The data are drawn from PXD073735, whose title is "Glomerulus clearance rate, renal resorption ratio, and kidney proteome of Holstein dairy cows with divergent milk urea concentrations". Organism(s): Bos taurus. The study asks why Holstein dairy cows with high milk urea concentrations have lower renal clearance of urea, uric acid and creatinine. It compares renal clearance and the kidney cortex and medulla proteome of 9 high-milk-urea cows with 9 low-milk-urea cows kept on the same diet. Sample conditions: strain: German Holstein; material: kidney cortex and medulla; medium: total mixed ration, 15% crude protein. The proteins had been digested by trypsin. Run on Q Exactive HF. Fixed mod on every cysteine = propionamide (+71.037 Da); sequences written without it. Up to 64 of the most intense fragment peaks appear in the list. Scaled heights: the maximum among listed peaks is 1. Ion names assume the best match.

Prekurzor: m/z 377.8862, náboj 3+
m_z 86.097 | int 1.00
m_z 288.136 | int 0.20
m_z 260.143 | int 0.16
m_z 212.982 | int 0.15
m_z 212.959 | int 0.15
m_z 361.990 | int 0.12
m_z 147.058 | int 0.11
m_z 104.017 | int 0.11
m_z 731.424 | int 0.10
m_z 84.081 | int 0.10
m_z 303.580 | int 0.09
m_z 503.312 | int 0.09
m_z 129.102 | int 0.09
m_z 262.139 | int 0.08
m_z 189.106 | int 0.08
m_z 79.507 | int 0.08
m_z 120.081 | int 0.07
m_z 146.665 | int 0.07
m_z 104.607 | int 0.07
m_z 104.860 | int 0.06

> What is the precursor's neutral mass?
First m/z − 1.00728, then × 3: 1130.637 Da.

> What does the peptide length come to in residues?
Number of residues: 9.

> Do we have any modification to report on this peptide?
The answer is no.

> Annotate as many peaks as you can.
262.14 y2 +DK; 503.31 y4 +LK; 731.42 y6 +DI; 288.14 b2 +IC; 129.10 y1-H2O; 260.14 a2; 84.08 imm K-NH3; 86.10 imm L/I

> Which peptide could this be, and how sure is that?
ICLDILKDK
Match confidence: 98%
Could also be: n/a

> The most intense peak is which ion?
The ion imm L/I accounts for m/z 86.097: the immonium ion of leucine or isoleucine.